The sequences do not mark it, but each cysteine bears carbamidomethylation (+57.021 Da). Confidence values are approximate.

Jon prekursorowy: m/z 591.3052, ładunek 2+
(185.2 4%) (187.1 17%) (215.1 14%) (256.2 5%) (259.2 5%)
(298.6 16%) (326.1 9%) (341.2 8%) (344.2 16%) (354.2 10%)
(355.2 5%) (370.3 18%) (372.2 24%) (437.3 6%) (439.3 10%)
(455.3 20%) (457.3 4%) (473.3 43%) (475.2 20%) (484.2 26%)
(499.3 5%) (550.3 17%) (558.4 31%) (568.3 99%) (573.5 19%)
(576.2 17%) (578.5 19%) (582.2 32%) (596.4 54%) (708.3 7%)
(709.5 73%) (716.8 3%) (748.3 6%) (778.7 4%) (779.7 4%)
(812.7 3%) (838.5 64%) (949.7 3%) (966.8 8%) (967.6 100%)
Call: TLEELPENAR(+10.01)
P(correct): 0.99
Also possible: none in contention
PTMs: a heavy SILAC label on R10 | Calculated mass: 1180.5963 Da | Matched intensity: 75% | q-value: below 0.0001 | From protein: Adenylosuccinate synthetase (purA, P65884) | Residues: 385-394 | Stretches of unproven order: T1-L2
Fragment matches:
ion	m/z
y1	185.2
y2	256.2
y3	370.3
y4	499.3
y5	596.4
y5++	298.6
y6	709.5
y7	838.5
y8	967.6
y8++	484.2
b2	215.1
b3	344.2
b4	473.3
y5-H2O	578.5
y8-H2O	949.7
b3-H2O	326.1
b4-H2O	455.3
b5-H2O	568.3
a2	187.1
p-H2O++	582.2

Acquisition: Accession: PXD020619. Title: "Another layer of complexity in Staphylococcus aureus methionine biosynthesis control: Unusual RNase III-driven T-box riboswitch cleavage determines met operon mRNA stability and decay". Species: Staphylococcus aureus subsp. aureus str. Newman. The sample: strain: Newman; material: cells; medium: chemically defined medium without methionine; treatment: methionine addition after methionine deprivation; dose: 10 mM methionine. Protein digestion was performed with trypsin. MS2 resolution: low (0.5 m/z tolerance).